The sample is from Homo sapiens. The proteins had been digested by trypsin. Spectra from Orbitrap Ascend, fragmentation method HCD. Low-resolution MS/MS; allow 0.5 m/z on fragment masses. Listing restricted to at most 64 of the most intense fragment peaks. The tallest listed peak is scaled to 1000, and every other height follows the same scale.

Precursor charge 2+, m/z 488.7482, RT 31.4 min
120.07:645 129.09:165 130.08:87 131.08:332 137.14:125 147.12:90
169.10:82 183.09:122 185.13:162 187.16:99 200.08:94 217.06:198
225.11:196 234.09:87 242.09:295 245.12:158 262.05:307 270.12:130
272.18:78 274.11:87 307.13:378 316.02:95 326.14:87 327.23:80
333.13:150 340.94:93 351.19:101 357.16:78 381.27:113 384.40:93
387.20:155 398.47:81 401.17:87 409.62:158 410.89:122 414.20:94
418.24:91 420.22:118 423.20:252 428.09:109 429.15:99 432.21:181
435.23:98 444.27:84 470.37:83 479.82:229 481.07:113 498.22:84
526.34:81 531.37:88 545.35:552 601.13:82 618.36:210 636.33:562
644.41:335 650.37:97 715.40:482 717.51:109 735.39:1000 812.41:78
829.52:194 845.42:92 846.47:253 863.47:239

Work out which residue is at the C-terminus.
Arginine (R)

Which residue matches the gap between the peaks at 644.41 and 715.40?
Gap: 70.99 | Match: alanine (A) | Residue mass: 71.04

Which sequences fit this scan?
{"FNAVLC[Carbamidomethyl]SR[Label:13C(6)15N(4)]": "99%"}

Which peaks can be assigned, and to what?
{"y1": 185.13, "a2": 234.09, "b2-NH3": 245.12, "b2": 262.05, "y2": 272.18, "b3": 333.13, "b4-H2O or y3-H2O": 414.20, "y3 or b4": 432.21, "prec-H2O 2+": 479.82, "y4 or b5": 545.35, "y5": 644.41, "y6": 715.40, "y7-NH3": 812.41, "y7": 829.52}